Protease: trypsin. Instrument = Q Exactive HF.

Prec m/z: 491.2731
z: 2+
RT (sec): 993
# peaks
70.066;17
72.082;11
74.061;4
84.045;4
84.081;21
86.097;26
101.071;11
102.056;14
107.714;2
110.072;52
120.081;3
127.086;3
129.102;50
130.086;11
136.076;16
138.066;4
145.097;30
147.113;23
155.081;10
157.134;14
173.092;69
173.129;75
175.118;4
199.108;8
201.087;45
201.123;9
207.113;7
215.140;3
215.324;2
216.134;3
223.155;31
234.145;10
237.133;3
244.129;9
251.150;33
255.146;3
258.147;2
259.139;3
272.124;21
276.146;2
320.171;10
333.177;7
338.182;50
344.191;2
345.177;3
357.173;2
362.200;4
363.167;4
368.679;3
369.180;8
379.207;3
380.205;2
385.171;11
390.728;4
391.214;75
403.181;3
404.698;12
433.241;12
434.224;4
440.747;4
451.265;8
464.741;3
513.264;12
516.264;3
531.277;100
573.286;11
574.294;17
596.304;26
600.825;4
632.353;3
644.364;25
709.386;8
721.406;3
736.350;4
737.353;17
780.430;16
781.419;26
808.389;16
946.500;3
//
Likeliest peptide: TVHIPTGEK (99%)
PTMs: none | Chemical formula: C43H72N12O14 | Theoretical neutral mass: 980.5291 Da | Matched intensity: 61% | Bond coverage: 7 of 8 | Precursor neutral mass: 980.532 Da
Identified fragments: 147.113 is y1, 333.177 is y3, 434.224 is y4, 531.277 is y5, 644.364 is y6, 781.419 is y7, 391.214 is y7++, 440.747 is y8++, 201.123 is b2, 338.182 is b3, 451.265 is b4, 129.102 is y1-H2O, 130.086 is y1-NH3, 258.147 is y2-H2O, 513.264 is y5-H2O, 320.171 is b3-H2O, 74.061 is a1, 173.129 is a2, 199.108 is int PT, 223.155 is int HI-CO, 237.133 is int VH, 251.150 is int HI, 385.171 is int PTGE, 70.066 is imm. P, 72.082 is imm. V, 84.045 is imm. E-H2O, 84.081 is imm. K-NH3, 86.097 is imm. L/I, 102.056 is imm. E, 110.072 is imm. H
Further peaks fit a co-eluting peptide: TAAYGHFGR, charge 2, m/z 490.24; its peaks: 173.092 is b2, 175.118 is y1, 244.129 is b3, 379.207 is y3, 516.264 is y4, 573.286 is y5, 736.350 is y6